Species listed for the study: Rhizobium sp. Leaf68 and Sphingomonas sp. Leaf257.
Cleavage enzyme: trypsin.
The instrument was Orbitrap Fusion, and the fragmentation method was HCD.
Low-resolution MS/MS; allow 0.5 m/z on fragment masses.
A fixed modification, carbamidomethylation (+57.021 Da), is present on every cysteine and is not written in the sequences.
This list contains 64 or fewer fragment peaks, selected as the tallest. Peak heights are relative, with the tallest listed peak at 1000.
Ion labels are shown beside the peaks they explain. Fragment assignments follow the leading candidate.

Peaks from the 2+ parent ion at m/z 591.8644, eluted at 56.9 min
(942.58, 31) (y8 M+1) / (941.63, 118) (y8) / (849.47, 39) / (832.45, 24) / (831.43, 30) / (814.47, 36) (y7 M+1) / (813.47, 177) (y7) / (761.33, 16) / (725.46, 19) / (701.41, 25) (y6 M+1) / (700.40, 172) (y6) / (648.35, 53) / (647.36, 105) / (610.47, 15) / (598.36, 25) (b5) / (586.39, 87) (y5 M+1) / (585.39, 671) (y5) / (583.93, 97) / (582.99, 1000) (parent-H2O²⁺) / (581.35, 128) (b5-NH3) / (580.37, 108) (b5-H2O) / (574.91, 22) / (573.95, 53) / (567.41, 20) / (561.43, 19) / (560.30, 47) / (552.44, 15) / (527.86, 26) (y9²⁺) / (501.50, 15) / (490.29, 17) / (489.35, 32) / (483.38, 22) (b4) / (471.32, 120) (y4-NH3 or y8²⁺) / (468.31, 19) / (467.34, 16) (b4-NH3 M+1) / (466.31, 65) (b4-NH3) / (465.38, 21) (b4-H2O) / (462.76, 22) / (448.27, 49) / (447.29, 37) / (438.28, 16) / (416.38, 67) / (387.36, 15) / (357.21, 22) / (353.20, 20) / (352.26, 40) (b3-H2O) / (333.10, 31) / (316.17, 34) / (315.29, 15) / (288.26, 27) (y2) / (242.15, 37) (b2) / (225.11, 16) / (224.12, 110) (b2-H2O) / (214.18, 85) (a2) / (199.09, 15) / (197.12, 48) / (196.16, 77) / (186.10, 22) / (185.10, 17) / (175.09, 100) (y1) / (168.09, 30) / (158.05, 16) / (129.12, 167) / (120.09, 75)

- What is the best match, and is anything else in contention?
  QLKLDPTVLR
Reliability: 0.99

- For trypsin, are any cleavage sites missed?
  The sequence shows 1: after K3.

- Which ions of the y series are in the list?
  y1, y2, y5, y6, y7, y8 and y9.